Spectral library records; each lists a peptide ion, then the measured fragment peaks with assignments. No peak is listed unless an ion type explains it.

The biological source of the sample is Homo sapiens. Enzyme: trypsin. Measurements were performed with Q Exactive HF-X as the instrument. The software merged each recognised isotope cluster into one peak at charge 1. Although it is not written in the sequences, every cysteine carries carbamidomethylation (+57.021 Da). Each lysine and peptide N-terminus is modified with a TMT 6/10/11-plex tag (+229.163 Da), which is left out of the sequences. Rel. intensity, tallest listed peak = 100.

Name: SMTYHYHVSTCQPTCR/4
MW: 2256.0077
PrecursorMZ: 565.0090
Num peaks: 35
101.071 12 immonium Q
110.071 61 immonium H
133.043 24 immonium C(cam)
136.076 14 immonium Y
175.119 16 y1
209.140 7 int HV-CO
237.135 7 int HV
262.086 5 int TC
273.135 10 int YH-CO
301.130 11 int YH
318.123 9 y2-NH3
335.150 9 y2
419.172 5 y3-NH3
436.197 18 y3
448.243 6 b2
515.240 6 y4-H2O
516.221 7 y4-NH3
533.250 100 y4
549.290 14 b3
643.298 6 y5-H2O
644.281 19 y5-NH3
661.308 7 y5
712.354 28 b4
804.312 5 y6-NH3
821.417 12 a5
849.412 68 b5
984.481 11 a6
1012.476 51 b6
1121.540 69 a7
1149.535 73 b7
1220.608 18 a8
1248.603 21 b8
1317.624 27 b9-H2O
1335.636 17 b9
1418.674 8 b10-H2O
Estimated confidence: 99%

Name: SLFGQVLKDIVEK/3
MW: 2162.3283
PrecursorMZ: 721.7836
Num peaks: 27
230.170 29 intact tag
289.207 3 a1
317.202 11 b1
376.275 10 y1
402.291 3 a2
430.286 8 b2
505.318 7 y2
577.354 5 b3
604.387 6 y3
634.376 3 b4
717.471 9 y4
762.435 8 b5
832.499 7 y5
861.503 5 b6
974.587 3 b7
1189.755 5 y6
1302.843 7 y7
1331.845 5 b8
1401.908 3 y8
1446.871 23 b9
1559.956 5 b10
1586.988 6 y10
1659.025 5 b11
1734.056 6 y11
1788.066 5 b12
1847.141 3 y12
2163.335 100 prec
Estimated confidence: 99%